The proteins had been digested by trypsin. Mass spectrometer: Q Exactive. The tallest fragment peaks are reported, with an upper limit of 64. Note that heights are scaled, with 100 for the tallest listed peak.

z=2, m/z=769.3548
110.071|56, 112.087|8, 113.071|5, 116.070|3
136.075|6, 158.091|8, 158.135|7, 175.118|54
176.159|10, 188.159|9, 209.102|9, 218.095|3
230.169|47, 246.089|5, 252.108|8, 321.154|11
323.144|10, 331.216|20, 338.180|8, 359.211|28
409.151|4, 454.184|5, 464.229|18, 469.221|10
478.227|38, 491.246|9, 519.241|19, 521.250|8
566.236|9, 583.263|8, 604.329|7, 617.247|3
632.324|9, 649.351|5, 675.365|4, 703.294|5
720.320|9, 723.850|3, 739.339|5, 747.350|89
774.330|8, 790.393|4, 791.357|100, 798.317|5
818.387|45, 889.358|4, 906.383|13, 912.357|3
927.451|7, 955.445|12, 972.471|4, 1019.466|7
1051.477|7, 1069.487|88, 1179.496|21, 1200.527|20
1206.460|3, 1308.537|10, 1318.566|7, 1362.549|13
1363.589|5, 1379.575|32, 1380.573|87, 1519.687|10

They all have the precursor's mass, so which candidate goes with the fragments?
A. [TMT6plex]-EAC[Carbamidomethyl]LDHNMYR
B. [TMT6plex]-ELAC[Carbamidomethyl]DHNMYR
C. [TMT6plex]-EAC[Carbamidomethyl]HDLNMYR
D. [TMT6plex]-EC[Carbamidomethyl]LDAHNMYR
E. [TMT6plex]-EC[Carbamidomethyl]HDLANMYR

Best fit: D
b and y ions matched: 13 for A, 13 for B, 11 for C, 19 for D and 13 for E.

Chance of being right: 0.99
Marked peaks: 110.07 -> immonium H, 112.09 -> immonium R-NH3, 136.08 -> immonium Y, 158.09 -> y1-NH3+, 175.12 -> y1+, 209.10 -> internal-AH, 218.10 -> internal-NM-CO, 230.17 -> cleaved tag, 246.09 -> internal-NM, 252.11 -> internal-HN, 321.15 -> y2-NH3+, 323.14 -> internal-AHN, 331.22 -> a1+, 338.18 -> y2+, 359.21 -> b1+, 409.15 -> internal-NMY, 454.18 -> internal-AHNM, 469.22 -> y3+, 478.23 -> b6++, 491.25 -> a2+, 519.24 -> b2+, 566.24 -> y4-NH3+, 583.26 -> y4+, 604.33 -> a3+, 632.32 -> b3+, 703.29 -> y5-NH3+, 720.32 -> y5+, 747.35 -> b4+, 774.33 -> y6-NH3+, 790.39 -> a5+, 791.36 -> y6+, 818.39 -> b5+, 889.36 -> y7-NH3+, 906.38 -> y7+, 927.45 -> a6+, 955.45 -> b6+, 1019.47 -> y8+, 1051.48 -> b7-H2O+, 1069.49 -> b7+, 1179.50 -> y9+, 1200.53 -> b8+, 1363.59 -> b9+